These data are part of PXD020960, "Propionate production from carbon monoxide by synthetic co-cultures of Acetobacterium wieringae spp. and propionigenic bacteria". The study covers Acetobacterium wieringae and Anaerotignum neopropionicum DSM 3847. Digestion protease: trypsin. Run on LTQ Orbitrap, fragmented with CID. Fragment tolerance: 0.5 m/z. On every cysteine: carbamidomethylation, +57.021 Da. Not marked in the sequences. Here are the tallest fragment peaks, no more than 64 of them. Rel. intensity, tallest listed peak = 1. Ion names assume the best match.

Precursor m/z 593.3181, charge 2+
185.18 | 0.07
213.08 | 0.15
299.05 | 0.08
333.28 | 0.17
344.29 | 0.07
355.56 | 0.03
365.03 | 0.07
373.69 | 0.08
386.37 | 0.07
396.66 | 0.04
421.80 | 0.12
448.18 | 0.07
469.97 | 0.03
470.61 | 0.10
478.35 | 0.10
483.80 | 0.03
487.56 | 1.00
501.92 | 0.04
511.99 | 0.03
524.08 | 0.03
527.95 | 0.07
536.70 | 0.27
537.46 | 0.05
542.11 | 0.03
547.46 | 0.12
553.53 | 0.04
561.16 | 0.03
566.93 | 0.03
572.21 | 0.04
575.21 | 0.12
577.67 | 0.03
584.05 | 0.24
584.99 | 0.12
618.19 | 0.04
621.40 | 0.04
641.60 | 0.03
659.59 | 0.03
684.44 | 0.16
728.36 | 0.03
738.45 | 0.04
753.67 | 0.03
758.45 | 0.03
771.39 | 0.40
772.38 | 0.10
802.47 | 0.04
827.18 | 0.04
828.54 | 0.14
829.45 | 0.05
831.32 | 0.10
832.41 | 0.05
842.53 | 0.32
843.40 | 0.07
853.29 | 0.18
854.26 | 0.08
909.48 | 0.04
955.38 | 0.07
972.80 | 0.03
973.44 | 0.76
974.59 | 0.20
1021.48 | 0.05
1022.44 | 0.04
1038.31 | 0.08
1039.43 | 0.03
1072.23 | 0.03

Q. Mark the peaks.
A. {"y(9)++": 487.56, "y(9)": 973.44, "y(7)": 771.39, "y(8)": 842.53, "y(10)++": 536.70, "y(9) M+1": 974.59, "b(8)": 853.29, "y(3)": 333.28, "y(6)": 684.44, "b(2)": 213.08, "y(8)++": 421.80, "y(5)": 547.46, "y(9)-H2O++": 478.35, "y(7) M+1": 772.38, "b(8) M+1": 854.26, "a(2)": 185.18, "b(3)": 344.29, "y(8) M+1": 843.40, "y(7)++": 386.37, "y(4)": 448.18, "b(10)-H2O": 1021.48, "b(10)-H2O M+1": 1022.44, "b(6)-H2O": 621.40, "b(7)": 738.45}

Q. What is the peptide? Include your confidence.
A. IVMASHVDSVK
Reliability: high

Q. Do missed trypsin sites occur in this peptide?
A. It has none.

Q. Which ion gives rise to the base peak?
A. m/z 487.56 is assigned as y(9)++, that is, the last 9 residues (MASHVDSVK), charge 2+.

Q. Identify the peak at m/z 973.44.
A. At m/z 973.44: y(9), corresponding to the last 9 residues (MASHVDSVK), charge 1+.

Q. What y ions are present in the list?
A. y3, y4, y5, y6, y7, y8, y9 and y10.